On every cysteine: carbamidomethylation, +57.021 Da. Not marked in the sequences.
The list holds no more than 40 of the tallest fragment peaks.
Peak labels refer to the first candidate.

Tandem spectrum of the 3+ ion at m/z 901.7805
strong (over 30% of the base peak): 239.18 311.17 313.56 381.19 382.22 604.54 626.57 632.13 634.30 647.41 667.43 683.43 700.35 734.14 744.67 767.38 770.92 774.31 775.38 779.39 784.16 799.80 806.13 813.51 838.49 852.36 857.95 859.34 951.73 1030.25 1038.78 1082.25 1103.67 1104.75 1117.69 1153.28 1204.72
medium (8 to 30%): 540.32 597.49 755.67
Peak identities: 1103.67 (y10+), 1204.72 (y11+), 951.73 (y18++), 1038.78 (y20++), 1082.25 (y21++), 1117.69 (y22++), 1153.28 (y23++), 859.34 (b10+ or y16++), 1104.75 (y10+ isotope)
Possible sequences:
- AAQQAASSSGQGQQAQTPTGKQTDKTK	90%
Mass error: -0.8 ppm
Explained intensity: 28%
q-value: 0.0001
Taxon: Mus musculus

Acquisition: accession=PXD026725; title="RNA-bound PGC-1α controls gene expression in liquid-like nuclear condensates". The sample under study is from Mus musculus. The peptides come from proteins digested with trypsin. Fragment tolerance: 0.5 m/z.